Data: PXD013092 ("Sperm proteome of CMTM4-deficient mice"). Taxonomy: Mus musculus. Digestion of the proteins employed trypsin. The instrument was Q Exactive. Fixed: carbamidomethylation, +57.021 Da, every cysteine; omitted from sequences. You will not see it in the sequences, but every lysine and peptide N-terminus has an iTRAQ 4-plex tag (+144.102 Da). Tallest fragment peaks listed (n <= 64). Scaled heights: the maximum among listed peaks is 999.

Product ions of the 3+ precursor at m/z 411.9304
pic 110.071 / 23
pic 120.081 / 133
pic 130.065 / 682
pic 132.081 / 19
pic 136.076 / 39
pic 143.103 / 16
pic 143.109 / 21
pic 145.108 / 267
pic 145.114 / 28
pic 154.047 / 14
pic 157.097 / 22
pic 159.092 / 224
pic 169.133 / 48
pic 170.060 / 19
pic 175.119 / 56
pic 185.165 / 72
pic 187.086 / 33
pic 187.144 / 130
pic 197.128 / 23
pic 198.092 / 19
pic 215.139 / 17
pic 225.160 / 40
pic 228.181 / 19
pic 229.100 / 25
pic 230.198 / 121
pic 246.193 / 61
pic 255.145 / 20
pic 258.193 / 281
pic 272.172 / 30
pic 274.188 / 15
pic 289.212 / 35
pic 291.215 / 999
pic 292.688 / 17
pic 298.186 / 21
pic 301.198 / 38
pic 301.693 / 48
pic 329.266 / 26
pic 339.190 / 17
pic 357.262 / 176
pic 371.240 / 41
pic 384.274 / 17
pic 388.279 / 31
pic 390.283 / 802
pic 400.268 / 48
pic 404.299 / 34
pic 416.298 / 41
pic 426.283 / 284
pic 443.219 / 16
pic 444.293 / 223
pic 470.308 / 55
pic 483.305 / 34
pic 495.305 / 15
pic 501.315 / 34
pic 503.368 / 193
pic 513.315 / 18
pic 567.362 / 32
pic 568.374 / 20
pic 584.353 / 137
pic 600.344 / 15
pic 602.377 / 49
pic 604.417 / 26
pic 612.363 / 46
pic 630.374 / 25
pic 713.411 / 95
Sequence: IVSWTLVK
ID confidence: confident
Modified residues: only the fixed ones
Calculated mass: 1232.7736 Da
Precursor mass error: -3.4 ppm
Explained intensity: 65%
Cleavages seen: 7 of 7
Protein: Dynein axonemal intermediate chain 1 (Dnai1, Q8C0M8)
Residues: 461-468
Neutral mass: 1232.769 Da
Identified fragments: tag ion 145.108, W immonium 159.092, internal-TL-CO 187.144, internal-TL-H2O 197.128, internal-TL 215.139, a1 230.198, b1 258.193, y1-NH3 274.188, y1 291.215, a2 329.266, b2 357.262, y2 390.283, a3 416.298, b3-H2O 426.283, b3 444.293, y3 503.368, a4 602.377, y4 604.417, b4-H2O 612.363, b4 630.374, b5-H2O 713.411